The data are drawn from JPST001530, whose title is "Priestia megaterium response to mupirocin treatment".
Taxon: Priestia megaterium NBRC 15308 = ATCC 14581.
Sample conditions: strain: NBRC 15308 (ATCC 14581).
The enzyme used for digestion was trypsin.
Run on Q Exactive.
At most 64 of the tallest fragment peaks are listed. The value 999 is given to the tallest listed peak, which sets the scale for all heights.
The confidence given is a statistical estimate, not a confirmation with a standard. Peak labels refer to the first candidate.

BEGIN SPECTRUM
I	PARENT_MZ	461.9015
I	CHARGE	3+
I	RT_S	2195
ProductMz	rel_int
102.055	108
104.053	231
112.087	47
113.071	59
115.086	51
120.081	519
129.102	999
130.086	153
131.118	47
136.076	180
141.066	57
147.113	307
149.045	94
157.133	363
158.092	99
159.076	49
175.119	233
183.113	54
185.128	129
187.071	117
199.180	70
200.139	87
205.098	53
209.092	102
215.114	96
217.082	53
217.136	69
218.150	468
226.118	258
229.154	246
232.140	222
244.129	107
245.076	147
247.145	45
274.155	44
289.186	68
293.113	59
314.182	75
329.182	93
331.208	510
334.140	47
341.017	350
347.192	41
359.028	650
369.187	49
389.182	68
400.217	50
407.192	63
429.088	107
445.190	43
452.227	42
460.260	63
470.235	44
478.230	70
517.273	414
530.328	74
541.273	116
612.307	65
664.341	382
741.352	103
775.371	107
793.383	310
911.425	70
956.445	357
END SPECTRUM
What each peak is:
- 120.081: imm. F
- 331.208: y3
- 517.273: y5
- 664.341: y6
- 157.133: a2
- 956.445: y8
- 793.383: y7
- 175.119: y1
- 232.140: y2
- 136.076: imm. Y
- 185.128: b2
- 102.055: imm. E
- 775.371: y7-H2O
- 158.092: y1-NH3
- 215.114: y2-NH3
- 314.182: y3-NH3
- 478.230: int ADKY
- 407.192: int DKY
- 112.087: imm. R-NH3
- 334.140: int EFG
Best match: LADKYEFGEVGR
Reliability: 0.99
Other possibilities: none close
PTMs: none; Molecular formula: C62H94N16O20; Intensity explained: 41%; Bond coverage: 8 of 11; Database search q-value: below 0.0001; Neutral mass: 1382.683 Da